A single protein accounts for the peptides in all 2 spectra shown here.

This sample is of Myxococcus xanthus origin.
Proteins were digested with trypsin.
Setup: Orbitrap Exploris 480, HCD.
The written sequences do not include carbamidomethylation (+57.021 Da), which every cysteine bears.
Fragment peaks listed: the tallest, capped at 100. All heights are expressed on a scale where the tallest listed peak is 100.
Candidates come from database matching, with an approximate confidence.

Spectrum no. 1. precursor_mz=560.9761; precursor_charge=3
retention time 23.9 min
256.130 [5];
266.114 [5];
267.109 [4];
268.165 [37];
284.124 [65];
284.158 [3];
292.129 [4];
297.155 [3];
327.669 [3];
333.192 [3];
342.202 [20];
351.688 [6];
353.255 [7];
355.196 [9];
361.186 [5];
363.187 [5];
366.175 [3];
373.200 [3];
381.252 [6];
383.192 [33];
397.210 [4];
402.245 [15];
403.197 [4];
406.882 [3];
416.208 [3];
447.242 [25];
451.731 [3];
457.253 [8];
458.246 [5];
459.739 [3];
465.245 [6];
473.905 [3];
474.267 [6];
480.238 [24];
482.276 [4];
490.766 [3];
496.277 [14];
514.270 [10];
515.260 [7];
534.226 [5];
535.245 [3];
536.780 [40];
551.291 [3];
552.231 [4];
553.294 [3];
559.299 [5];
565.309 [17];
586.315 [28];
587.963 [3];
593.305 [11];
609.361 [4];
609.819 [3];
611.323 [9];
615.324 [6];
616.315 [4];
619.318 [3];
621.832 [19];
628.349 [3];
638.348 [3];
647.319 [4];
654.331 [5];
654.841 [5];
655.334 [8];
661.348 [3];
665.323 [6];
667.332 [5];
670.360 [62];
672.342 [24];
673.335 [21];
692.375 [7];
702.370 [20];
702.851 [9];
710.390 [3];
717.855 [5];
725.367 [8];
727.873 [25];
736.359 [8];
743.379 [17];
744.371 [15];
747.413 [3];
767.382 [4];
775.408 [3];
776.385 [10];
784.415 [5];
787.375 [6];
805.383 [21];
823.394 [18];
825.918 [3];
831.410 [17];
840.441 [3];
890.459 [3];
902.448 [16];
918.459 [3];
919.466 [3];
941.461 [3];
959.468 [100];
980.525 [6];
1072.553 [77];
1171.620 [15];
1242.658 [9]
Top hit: ILDPAVIGAEHYGVAR
P(correct): 0.99
Competing matches: n/a
Annotated peaks: y9 = 959.468 | y10 = 1072.553 | internal DPA = 284.124 | y13^2 = 670.360 | y10^2 = 536.780 | internal PAV = 268.165 | internal DPAV = 383.192 | y11^2 = 586.315 | y13^3 = 447.242 | y14^2 = 727.873 | y9^2 = 480.238 | y6 = 702.370 | b3 = 342.202 | y12^2 = 621.832 | y5 = 565.309 | y7 = 831.410 | y8 = 902.448 | y11 = 1171.620 | y4 = 402.245 | y12 = 1242.658 | y6^2 = 351.688 | internal PAVI = 381.252 | y15^2 = 784.415 | internal LDPA = 397.210 | b6 = 609.361 | y9-H2O = 941.461 | y13-H2O^2 = 661.348 | y15-H2O^2 = 775.408 | y8^2 = 451.731 | y7^2 = 416.208
Further peaks fit a co-eluting peptide: EHGLDLASIAGTGPQGR (3+, m/z 560.29): b2 = 267.109 | y4 = 457.253 | y5 = 514.270 | y6 = 615.324 | b6 = 665.323 | y7 = 672.342 | b7 = 736.359 | y8 = 743.379 | b8 = 823.394

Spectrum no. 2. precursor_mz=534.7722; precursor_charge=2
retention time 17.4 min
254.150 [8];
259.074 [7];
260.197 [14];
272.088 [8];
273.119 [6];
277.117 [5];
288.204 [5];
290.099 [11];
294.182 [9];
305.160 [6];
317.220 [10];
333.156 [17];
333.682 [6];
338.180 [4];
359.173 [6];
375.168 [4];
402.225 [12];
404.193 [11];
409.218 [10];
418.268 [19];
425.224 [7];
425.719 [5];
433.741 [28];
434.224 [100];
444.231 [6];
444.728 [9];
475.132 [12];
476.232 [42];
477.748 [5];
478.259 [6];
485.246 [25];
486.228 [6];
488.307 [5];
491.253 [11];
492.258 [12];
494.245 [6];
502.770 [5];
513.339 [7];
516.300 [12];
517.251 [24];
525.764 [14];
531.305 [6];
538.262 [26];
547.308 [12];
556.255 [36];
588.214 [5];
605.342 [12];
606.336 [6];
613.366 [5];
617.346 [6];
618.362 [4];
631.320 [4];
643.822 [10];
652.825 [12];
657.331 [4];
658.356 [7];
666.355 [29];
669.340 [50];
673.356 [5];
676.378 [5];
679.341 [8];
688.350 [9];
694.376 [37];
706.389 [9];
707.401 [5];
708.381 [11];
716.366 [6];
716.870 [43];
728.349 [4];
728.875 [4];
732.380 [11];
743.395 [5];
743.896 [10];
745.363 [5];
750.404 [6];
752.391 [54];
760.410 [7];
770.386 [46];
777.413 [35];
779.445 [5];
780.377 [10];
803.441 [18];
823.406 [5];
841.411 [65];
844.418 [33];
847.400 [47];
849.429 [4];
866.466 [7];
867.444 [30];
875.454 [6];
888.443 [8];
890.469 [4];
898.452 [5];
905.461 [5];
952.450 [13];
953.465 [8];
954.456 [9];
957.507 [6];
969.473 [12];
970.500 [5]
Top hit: VQM[+15.9949]FETGIK
P(correct): 0.99
Competing matches: n/a
Annotated peaks: y7 = 841.411 | y8-H2O^2 = 476.232 | y6 = 694.376 | y7-CH4SO = 777.413 | y8^2 = 485.246 | y4 = 418.268 | y2 = 260.197 | precursor-H2O^2 = 525.764 | y8-NH3 = 952.450 | y5 = 547.308 | y8 = 969.473 | y3 = 317.220 | y7-H2O = 823.406 | precursor-CH4SO^2 = 502.770 | y6-H2O = 676.378 | b3 = 375.168

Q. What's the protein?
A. ATP synthase subunit beta (atpD, Q1CX36).

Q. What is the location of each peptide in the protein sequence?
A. VQMFETGIK (134-142), ILDPAVIGAEHYGVAR (362-377).

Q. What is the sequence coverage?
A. Coverage 5% (25/481 residues).